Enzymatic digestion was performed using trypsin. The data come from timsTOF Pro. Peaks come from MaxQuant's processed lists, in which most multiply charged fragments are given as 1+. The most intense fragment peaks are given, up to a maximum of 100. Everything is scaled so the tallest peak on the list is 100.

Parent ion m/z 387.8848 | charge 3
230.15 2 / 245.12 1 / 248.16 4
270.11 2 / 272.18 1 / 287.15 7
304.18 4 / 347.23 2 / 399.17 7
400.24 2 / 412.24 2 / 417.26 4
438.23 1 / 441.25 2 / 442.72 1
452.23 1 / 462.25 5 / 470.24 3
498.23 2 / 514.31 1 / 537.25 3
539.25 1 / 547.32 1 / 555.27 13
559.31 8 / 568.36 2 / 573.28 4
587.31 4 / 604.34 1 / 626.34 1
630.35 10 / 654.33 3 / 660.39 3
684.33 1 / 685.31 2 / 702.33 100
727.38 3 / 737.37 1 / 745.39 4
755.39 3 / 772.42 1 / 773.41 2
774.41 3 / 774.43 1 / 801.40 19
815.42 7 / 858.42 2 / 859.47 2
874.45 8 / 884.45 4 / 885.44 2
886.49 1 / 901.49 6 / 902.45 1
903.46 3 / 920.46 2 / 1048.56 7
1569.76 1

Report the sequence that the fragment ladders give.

The 3+ precursor ion, m/z 387.8848, has neutral mass 1160.633 Da.

Reading the y ions from the C-terminus, with water plus a proton (19.018) as the start:
y2 248.16: +229.14 = a gap consistent with K + T
y3 347.23: +99.07 = V
y4 462.25: +115.02 = D
y6 745.39: +283.14 = a gap consistent with P + W
y7 901.49: +156.10 = R
y8 1048.56: +147.07 = F
Between the last y ion and the whole peptide (MH+): 113.08 = L/I

Starting from a proton (1.007), the b series reads from the N-terminus:
b(n) 417.26: +416.25 = residues left unassigned
b(n) 514.31: +97.05 = P
b(n) 815.42: +301.11 = a gap consistent with D + W
Remainder from the last b ion to MH+ minus water: 328.21 = residues left unassigned

Joining the ladders at b 514.31 and y 462.25: 186.09 = W

From these steps alone: LFRPWDV<gap 229.14>. L stands for leucine or isoleucine, which have the same mass.

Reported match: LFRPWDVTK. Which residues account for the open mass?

TK accounts for the 229.14 gap (calc. 229.143).
Calculated mass 1160.634 Da; observed 1160.633 Da.

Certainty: 99%
Fragment annotation: y2-H2O = 230.15, y2 = 248.16, y3 = 347.23, b3-NH3 = 400.24, b3 = 417.26, y4 = 462.25, b4 = 514.31, y6-H2O = 727.38, y6 = 745.39, b6 = 815.42, y7 = 901.49, y8 = 1048.56